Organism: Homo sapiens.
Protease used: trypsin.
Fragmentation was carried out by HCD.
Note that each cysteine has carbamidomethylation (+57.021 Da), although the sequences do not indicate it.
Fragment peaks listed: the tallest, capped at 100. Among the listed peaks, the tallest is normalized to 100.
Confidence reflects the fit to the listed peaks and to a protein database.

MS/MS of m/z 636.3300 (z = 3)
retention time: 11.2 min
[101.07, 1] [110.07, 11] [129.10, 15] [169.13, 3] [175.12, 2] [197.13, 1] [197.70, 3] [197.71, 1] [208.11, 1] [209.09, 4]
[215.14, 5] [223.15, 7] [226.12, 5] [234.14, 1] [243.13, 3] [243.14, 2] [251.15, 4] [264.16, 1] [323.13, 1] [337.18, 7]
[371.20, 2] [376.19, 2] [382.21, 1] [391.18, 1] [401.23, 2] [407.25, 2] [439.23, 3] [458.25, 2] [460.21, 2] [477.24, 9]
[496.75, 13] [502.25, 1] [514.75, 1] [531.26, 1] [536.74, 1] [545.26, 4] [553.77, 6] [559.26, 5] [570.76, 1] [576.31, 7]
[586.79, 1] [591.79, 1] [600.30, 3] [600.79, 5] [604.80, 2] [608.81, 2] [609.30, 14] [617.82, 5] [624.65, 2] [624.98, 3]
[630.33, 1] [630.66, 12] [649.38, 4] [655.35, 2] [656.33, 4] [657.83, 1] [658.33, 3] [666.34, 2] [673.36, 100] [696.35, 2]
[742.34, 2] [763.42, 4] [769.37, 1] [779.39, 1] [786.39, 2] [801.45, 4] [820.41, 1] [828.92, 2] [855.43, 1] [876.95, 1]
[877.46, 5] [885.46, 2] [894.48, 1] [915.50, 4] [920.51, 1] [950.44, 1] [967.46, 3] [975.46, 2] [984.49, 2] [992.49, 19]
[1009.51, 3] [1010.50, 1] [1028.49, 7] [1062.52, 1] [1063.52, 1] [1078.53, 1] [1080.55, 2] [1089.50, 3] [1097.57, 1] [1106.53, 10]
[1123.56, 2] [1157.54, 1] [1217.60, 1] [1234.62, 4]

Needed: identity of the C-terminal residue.
Arginine, written R.

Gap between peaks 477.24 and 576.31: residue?
A gap of 99.07 fits valine (V), residue mass 99.07.

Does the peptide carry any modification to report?
Modifications to report: none.

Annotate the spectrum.
110.07	imm(H)
169.13	int(PV-CO)
175.12	y1
197.13	int(PV)
215.14	int(LE-CO)
223.15	a2
243.13	int(LE)
243.14	int(NK)
251.15	b2
337.18	y6++
376.19	y3
382.21	b6++
401.23	y7++
407.25	b3
439.23	b7++
458.25	y8++
460.21	y4-NH3
477.24	y4
496.75	b8++
545.26	b9-NH3++
553.77	b9++
576.31	y5
608.81	b10-H2O++
609.30	b10-NH3++
617.82	b10++
630.33	prec-H2O+++
630.66	prec-NH3+++
649.38	b5
655.35	y6-H2O
656.33	y6-NH3
657.83	b11-NH3++
666.34	b11++
673.36	y6
763.42	b6
801.45	y7
820.41	y14-NH3++
828.92	y14++
876.95	y15-NH3++
877.46	b7
885.46	y15++
915.50	y8
975.46	b8-NH3
992.49	b8
1078.53	a9
1089.50	b9-NH3
1106.53	b9
1217.60	b10-NH3
1234.62	b10

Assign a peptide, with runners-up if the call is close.
HIRLENNDNKPVTNSR
Confidence in the match: 99%
Lower-ranked matches: none

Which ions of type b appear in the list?
b2, b3, b5, b6, b7, b8, b9, b10 and b11.

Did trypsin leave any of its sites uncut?
1 found, after R3.